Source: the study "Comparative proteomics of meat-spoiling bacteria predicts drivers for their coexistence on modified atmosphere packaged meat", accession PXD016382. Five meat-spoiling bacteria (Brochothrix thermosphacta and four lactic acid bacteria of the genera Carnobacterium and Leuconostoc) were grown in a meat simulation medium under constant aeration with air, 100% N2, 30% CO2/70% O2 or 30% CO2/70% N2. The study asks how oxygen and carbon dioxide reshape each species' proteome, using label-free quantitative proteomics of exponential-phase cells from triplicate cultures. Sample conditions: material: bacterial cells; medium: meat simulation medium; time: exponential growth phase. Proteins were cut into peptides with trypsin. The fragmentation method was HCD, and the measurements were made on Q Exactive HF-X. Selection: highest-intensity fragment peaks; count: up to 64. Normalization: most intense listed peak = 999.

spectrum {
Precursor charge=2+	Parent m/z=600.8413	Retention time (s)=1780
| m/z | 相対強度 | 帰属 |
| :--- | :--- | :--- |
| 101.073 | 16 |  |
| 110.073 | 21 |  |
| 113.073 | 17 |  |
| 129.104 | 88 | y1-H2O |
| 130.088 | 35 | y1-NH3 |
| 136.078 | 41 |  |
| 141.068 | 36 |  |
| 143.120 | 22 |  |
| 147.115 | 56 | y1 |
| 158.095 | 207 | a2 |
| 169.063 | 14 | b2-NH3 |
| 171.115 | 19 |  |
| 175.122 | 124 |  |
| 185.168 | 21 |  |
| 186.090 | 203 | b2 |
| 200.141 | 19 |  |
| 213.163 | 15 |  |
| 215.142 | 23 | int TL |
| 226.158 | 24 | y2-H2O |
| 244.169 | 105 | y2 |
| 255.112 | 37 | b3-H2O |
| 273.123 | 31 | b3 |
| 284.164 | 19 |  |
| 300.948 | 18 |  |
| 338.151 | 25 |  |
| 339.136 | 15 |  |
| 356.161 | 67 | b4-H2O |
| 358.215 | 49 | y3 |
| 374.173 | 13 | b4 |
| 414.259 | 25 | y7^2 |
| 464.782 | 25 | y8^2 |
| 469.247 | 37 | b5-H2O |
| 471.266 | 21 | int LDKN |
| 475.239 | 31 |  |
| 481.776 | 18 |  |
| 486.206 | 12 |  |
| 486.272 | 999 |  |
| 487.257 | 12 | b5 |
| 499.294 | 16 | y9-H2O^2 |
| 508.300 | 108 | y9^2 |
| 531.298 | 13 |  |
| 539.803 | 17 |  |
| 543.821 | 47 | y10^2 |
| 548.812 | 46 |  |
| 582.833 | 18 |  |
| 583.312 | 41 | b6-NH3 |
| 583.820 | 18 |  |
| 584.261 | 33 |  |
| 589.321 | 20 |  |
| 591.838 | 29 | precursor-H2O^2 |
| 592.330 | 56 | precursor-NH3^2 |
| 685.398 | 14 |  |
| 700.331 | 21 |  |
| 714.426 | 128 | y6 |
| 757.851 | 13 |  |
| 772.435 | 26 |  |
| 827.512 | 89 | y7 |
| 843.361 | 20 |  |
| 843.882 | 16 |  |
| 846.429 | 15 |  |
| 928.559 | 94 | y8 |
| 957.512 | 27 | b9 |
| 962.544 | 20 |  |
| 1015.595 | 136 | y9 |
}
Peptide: NASTLLDKNPK
Confidence: almost certain, 99%
Also possible: n/a
Precursor mass error: +14.2 ppm
Matched intensity: 51%
Backbone bonds with an ion: 8 of 10
From protein: YhgE/Pip domain-containing protein (RAK27_01965, A0AAW9K0X0)
Protein positions: 117-127
Measured neutral mass: 1199.668 Da